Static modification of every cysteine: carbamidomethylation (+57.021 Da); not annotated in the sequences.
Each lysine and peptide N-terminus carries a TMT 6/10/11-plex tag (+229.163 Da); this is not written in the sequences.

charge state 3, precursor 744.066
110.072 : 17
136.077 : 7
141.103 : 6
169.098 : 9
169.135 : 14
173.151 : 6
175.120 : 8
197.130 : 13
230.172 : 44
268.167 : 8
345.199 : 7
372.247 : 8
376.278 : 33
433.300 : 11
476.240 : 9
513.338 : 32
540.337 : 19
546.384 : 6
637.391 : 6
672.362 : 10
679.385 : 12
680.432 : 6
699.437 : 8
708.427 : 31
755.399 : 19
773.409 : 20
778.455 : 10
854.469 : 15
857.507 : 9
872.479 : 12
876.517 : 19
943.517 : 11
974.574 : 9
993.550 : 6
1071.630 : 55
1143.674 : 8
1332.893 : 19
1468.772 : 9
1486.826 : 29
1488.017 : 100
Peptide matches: {"DMPVTVAVDSEGTSVHK": 0.99}
Molecular formula: C90[13C]8H162N22[15N]2O32S
Theoretical neutral mass: 2229.1717 Da
Matched intensity: 36%
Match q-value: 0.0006
Protein match: Fumarate hydratase class I (fumA, Q0K8Q6)
Measured neutral mass: 2229.176 Da
Order not shown by the fragments: P3-V4, V8-E11, G12-T13, S14-V15
Ion assignments: immonium H at 110.072, tag ion at 230.172, b1 at 345.199, y1 at 376.278, b2 at 476.240, y2 at 513.338, b4 at 672.362, y4 at 699.437, b5-H2O at 755.399, b5 at 773.409, b6-H2O at 854.469, y6 at 857.507, b6 at 872.479, b7 at 943.517

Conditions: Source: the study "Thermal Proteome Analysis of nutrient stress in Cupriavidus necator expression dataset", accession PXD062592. The sample was taken from Cupriavidus necator H16. The sample: strain: H16; material: cells. Peptides were generated by digestion with trypsin. Spectra from Q Exactive. The peak lists were processed by MaxQuant, which moves fragments of known charge to their 1+ m/z.